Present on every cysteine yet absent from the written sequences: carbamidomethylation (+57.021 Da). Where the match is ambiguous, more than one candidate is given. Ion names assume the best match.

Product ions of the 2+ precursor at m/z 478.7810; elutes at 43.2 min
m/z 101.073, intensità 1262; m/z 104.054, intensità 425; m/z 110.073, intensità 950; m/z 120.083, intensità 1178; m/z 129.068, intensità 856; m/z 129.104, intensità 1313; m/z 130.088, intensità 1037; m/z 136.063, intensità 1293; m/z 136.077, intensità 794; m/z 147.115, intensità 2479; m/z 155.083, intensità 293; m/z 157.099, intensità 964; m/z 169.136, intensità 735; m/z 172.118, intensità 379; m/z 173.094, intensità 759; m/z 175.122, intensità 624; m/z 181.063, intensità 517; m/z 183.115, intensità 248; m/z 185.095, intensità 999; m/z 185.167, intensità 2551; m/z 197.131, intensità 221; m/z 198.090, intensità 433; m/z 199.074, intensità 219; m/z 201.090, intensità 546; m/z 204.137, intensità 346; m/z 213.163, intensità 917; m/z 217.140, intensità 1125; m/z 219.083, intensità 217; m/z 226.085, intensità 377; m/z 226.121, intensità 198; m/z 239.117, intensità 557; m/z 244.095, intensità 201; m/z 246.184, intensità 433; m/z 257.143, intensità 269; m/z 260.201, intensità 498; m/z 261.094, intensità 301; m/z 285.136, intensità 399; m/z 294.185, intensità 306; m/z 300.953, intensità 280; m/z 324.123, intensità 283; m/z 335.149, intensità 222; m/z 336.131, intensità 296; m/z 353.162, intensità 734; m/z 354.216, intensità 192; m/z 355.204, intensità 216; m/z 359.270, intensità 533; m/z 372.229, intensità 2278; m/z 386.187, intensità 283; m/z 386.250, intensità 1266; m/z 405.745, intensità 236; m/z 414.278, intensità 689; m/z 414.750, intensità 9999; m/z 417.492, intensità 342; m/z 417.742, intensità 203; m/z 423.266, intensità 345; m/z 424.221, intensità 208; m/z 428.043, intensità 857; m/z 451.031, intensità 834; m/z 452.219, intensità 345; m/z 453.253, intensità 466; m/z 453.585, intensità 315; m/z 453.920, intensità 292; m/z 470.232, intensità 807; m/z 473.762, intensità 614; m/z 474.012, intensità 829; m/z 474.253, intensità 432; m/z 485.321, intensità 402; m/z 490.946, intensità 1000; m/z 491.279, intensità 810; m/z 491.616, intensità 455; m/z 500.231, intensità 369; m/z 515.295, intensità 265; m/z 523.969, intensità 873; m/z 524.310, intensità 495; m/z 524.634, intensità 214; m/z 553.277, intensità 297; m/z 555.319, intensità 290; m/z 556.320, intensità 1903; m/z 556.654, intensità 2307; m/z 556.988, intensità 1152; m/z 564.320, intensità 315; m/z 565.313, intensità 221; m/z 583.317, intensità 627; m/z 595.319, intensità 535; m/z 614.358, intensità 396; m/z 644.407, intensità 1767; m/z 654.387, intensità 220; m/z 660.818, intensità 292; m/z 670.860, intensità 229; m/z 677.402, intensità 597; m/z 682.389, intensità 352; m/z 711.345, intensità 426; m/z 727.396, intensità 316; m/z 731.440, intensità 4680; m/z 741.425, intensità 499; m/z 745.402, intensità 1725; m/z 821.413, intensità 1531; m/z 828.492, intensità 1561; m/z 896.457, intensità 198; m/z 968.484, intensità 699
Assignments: y1 +K at 147.115; y2 +V at 246.184; y3 +L at 359.270; y6 +GLD at 644.407; y7 +S at 731.440; y8 +P at 828.492; y8²⁺ at 414.750; b2 +GA at 129.068; b3 +P at 226.121; y1-H2O at 129.104; y1-NH3 at 130.088; y8-H2O²⁺ at 405.745; a2 at 101.073; int PSGL at 355.204; int PSGLD at 470.232; int PSGLDL at 583.317
Top candidate: GAPSGLDLVK (prob. 0.99)
Modified residues: none
Theoretical neutral mass: 955.5338 Da
Error: +14.2 ppm
Explained intensity: 35%
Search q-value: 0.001
Protein match: NADP-dependent oxidoreductase (RAK27_14300, A0AAW9JYY9)
Location: 218-227
Species: Carnobacterium maltaromaticum
Measured neutral mass: 955.547 Da
Likely interfering peptide: INTHFPEGDYLK (3+), giving y2 at 260.201; y3 at 423.266; y5 at 595.319; y7 at 821.413; y8 at 968.484

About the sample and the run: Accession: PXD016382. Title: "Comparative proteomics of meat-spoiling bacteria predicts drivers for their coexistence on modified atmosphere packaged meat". Sample conditions: material: bacterial cells; medium: meat simulation medium; time: exponential growth phase. The protease here was trypsin. Fragmentation: HCD; instrument: Q Exactive HF-X.